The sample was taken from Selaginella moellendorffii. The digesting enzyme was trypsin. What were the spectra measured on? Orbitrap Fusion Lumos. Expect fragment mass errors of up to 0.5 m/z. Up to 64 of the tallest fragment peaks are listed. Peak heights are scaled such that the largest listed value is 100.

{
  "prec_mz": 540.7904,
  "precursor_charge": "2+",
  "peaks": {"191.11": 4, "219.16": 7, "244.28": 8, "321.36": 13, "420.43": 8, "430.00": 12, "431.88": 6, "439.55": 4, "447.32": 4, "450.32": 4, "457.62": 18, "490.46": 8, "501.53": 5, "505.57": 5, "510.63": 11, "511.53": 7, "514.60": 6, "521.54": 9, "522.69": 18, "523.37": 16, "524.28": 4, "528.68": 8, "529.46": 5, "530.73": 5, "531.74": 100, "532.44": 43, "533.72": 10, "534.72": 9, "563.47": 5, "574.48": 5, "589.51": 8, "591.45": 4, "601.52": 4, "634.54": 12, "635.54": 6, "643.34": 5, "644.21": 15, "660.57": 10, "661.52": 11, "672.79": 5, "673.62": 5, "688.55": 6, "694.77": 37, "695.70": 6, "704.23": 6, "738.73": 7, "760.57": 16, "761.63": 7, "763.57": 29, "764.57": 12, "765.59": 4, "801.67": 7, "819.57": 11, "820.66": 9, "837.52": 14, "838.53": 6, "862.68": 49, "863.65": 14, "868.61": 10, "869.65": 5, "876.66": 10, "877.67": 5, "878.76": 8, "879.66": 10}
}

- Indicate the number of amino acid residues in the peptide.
  10 residues long.

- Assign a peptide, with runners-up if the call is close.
  FGSEAVFVPK
How sure: 0.99

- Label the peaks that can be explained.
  [(244.28, "y2"), (490.46, "y4"), (531.74, "precursor-18^2"), (589.51, "y5"), (591.45, "b6"), (660.57, "y6"), (819.57, "b8-18"), (837.52, "b8"), (838.53, "b8+i"), (876.66, "y8"), (877.67, "y8+i")]

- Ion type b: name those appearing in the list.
  b6 and b8.

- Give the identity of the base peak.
  Peak at m/z 531.74, assigned precursor-18^2: the whole peptide after loss of water.